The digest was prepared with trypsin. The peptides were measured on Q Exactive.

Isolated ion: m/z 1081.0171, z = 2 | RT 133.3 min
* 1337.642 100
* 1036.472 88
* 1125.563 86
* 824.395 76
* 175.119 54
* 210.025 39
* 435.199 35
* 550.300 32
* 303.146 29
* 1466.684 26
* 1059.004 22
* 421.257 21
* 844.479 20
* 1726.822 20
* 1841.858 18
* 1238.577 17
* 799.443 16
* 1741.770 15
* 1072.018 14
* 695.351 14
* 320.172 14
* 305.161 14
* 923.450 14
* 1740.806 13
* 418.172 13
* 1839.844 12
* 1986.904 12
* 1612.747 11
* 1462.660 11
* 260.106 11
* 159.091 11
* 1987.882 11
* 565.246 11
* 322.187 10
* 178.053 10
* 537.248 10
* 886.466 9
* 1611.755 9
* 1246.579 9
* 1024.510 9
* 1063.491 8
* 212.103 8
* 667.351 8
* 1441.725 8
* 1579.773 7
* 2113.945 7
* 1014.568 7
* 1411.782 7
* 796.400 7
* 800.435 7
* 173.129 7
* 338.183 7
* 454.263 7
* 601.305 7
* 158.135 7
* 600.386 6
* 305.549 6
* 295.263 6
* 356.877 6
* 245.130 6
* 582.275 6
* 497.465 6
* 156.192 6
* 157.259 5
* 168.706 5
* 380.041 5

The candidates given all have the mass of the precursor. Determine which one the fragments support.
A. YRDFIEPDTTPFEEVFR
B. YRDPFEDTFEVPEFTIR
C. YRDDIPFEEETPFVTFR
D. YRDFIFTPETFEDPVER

A, YRDFIEPDTTPFEEVFR.

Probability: 0.99
Fragment ions: 1337.642: y11 | 1036.472: b8 | 1125.563: y9 | 824.395: b6 | 175.119: y1 | 435.199: b3 | 550.300: y4 | 303.146: b2-NH3 | 1466.684: y12 | 421.257: y3 | 1726.822: y14 | 1841.858: y15 | 1238.577: b10 | 1072.018: p-H2O(2+) | 695.351: b5 | 320.172: b2 | 305.161: y2-NH3 | 923.450: y7 | 1740.806: b14 | 418.172: b3-NH3 | 1839.844: b15 | 1986.904: b16 | 1612.747: b13 isotope | 565.246: b4-NH3 | 322.187: y2 | 1611.755: b13 | 1024.510: y8 | 1579.773: y13 | 796.400: a6 | 245.130: int. PF | 582.275: b4